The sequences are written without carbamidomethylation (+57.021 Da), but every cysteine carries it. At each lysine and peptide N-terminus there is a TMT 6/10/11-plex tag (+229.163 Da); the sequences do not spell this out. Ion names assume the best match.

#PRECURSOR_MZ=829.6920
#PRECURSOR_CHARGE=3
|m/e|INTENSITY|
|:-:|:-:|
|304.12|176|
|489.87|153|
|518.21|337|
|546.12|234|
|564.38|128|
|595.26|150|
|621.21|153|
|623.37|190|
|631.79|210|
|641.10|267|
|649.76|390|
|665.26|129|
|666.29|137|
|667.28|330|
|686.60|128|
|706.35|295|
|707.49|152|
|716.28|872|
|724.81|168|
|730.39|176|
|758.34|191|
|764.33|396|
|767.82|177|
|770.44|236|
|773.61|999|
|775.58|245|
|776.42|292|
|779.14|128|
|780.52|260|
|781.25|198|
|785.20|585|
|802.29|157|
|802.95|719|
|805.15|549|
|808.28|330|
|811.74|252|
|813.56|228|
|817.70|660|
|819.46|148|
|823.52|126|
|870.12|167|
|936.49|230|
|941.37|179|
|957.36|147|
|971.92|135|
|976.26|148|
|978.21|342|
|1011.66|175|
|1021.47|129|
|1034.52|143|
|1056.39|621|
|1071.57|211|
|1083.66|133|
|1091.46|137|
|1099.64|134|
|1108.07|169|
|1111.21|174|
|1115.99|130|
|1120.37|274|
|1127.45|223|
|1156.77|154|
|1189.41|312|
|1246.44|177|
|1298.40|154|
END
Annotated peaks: 304.12 y2; 518.21 y4; 564.38 y9++; 621.21 y10++; 631.79 b10-H3PO4++; 649.76 y11++; 665.26 y5; 666.29 b4; 667.28 b11-H3PO4++; 706.35 y12++; 716.28 b11++; 724.81 b12-H3PO4++; 770.44 y13++; 773.61 b12++; 781.25 b5; 936.49 b15-H3PO4++; 941.37 y7; 1056.39 y8; 1091.46 b8-H3PO4; 1108.07 b18-H3PO4++; 1127.45 y9; 1156.77 b18++; 1189.41 b8; 1246.44 b9; 1298.40 y11
Rank 1: STFTDS[Phospho]QLGNADM[Oxidation]EM[Oxidation]TLER
Confidence: 0.85
Other possibilities: S[Phospho]TFTDSQLGNADM[Oxidation]EM[Oxidation]TLER, probability 0.05
The fragments leave the site open.
PTMs: phosphorylation on S6, oxidation on M13 and oxidation on M15 | Mass error: -0.1 ppm | Share of listed intensity explained: 43% | Backbone bonds with an ion: 13 of 18 | Protein: Plakophilin-2 (PKP2, Q99959) | Residues: 337-355 | Observed mass: 2486.054 Da

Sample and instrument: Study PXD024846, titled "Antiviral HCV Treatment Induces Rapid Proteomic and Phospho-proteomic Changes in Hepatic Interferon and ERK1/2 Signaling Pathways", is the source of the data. The sample was prepared from Homo sapiens. Experimental condition: material: liver biopsy; clinical group: chronic hepatitis C virus infection; treatment: before and after direct-acting antiviral therapy mixed in TMT plex. Spectra from Orbitrap Fusion. MS2 resolution: low (0.5 m/z tolerance).